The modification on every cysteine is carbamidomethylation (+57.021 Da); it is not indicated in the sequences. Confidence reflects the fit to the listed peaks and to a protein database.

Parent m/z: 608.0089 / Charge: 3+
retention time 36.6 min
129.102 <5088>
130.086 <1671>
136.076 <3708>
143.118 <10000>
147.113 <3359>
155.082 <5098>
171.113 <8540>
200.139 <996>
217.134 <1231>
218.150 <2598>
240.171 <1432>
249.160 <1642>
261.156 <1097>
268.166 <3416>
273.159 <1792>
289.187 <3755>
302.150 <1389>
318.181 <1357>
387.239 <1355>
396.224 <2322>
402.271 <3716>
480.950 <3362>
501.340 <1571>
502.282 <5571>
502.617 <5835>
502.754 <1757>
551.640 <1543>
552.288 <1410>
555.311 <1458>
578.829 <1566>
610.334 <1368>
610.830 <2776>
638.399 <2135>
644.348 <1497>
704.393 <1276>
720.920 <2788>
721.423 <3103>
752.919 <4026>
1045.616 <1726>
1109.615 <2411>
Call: AVFPGIQGGPLM(ox)HVIAAK - 99%
PTMs: oxidation on M12
Error: +4.3 ppm
Bonds covered: 10 of 17
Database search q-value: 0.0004
Residues the ladder does not order: A1-V2, G5-Q7, G8-M12
Fragment assignments: 147.113 = y1, 218.150 = y2, 289.187 = y3, 402.271 = y4, 501.340 = y5, 638.399 = y6, 1109.615 = y11, 555.311 = y11^2, 704.393 = y14^2, 752.919 = y15^2, 502.282 = y15^3, 171.113 = b2, 318.181 = b3, 129.102 = y1-18, 130.086 = y1-17, 200.139 = y2-18, 1045.616 = y11-64, 610.830 = y12-17^2, 720.920 = y15-64^2, 143.118 = a2, 155.082 = PG internal, 268.166 = PGI internal, 302.150 = FPG internal, 396.224 = PGIQ internal, 502.617 = y15^3 13C, 721.423 = y15-64^2 13C

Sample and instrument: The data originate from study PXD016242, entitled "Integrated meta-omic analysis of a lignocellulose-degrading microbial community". Sample conditions: organism: SEM1b microbial consortium (Ruminiclostridium thermocellum, Coprothermobacter proteolyticus, Methanothermobacter thermautotrophicus and others); material: cells from culture; medium: spruce cellulose medium; time: 38 h. Digestion: trypsin. Precursors were fragmented using HCD; instrument: Q Exactive.